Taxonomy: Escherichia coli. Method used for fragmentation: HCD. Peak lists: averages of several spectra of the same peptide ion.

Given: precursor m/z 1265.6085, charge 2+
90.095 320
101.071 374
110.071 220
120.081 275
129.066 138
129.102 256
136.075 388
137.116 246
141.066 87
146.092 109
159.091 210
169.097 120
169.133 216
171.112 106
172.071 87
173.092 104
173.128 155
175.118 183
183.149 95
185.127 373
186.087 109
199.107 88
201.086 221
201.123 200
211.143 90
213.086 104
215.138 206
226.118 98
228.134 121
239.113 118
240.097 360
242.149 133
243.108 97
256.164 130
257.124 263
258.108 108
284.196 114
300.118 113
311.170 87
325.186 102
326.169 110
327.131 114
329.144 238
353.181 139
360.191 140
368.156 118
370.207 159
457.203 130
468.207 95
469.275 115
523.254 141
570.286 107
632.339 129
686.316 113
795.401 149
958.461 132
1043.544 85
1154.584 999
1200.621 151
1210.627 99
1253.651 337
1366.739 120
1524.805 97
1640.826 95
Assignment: AEQQLDK[Carboxy]DSAIVPVYYYVNAR[Carboxy]
ID confidence: tentative, 60%
Annotated peaks:
201.086 b2
329.144 b3
457.203 b4
570.286 b5
173.092 a2
101.071 imm(Q)
136.075 imm(Y)